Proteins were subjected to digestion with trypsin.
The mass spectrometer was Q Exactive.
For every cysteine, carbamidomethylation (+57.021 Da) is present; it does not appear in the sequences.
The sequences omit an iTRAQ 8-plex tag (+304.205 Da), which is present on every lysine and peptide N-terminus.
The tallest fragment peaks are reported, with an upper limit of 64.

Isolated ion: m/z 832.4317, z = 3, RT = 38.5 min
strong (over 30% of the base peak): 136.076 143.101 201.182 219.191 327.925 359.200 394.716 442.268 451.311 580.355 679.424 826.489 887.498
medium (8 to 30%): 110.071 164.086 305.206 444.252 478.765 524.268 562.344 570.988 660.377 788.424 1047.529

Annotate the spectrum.
  451.31 y1 +K
  580.36 y2 +E
  679.42 y3 +V
  826.49 y4 +F
  442.27 b1 +H
  660.38 b3 +FA
  359.20 b4^2+ +G
  788.42 b5 +A
  394.72 b5^2+
  887.50 b6 +V
  444.25 b6^2+
  1047.53 b7 +C
  524.27 b7^2+
  562.34 y2-18
  110.07 immonium H
  136.08 immonium Y

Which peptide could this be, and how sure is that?
1. HFAGAVCYETTQFVEK [99%]